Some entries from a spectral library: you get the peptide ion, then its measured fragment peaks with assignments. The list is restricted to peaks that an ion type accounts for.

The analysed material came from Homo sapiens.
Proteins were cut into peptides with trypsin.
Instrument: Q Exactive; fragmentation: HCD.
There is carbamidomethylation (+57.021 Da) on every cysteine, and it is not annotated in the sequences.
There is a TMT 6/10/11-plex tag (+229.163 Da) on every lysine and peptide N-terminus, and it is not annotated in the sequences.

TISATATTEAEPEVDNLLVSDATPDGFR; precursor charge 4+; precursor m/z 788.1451
102.055	512	E immonium
120.081	701	F immonium
175.119	680	y1
230.170	698	intact tag
326.169	252	int PEV
379.207	933	y3
441.197	533	int PEVD
444.304	200	b2
591.287	616	y5
602.370	459	b4
668.326	409	int PEVDNL
685.406	395	b5-H2O
692.337	207	y6
703.415	720	b5
763.371	648	y7
774.457	768	b6
857.496	260	b7-H2O
875.503	405	b7
878.391	362	y8
958.537	213	b8-H2O
965.430	999	y9
1064.500	703	y10
1177.588	386	y11
1305.678	326	b11
ID confidence: 90%

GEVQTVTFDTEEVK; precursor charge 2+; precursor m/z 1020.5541
230.171	999	intact tag
287.194	77	b1
376.276	757	y1
388.240	200	a2
416.236	510	b2
475.346	300	y2
487.312	168	a3
515.305	350	b3
604.388	185	y3
615.369	71	a4
643.363	390	b4
726.407	80	b5-H2O
733.435	102	y4
744.413	365	b5
815.488	93	a6
816.480	40	y5-H2O
825.470	39	b6-H2O
834.476	365	y5
843.478	256	b6
926.517	33	b7-H2O
944.530	173	b7
949.502	129	y6
1011.550	173	precursor-H2O++
1073.578	31	b8-H2O
1091.601	37	b8
1096.576	158	y7
1197.621	286	y8
1206.624	235	b9
1296.681	128	y9
1397.742	115	y10
1436.700	71	b11
1565.749	97	b12
1664.814	31	b13
ID confidence: 99%

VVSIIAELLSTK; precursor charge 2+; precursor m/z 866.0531
173.129	53	int SI-CO
201.124	45	int SI
230.170	999	intact tag
301.243	271	a1
314.173	42	int IAE
329.238	610	b1
376.275	459	y1
400.314	67	a2
428.307	384	b2
477.324	187	y2
497.331	75	b3-H2O
515.339	453	b3
564.355	382	y3
600.428	119	a4
610.413	121	b4-H2O
628.422	371	b4
677.440	232	y4
741.505	302	b5
790.523	160	y5
812.543	194	b6
857.041	61	precursor-H2O++
857.549	81	precursor-NH3++
919.570	172	y6
941.588	327	b7
990.601	312	y7
1054.671	207	b8
1103.689	228	y8
1167.757	82	b9
1216.765	63	y9
1303.795	137	y10
1304.795	141	y10 isotope
1402.866	145	y11
ID confidence: 99%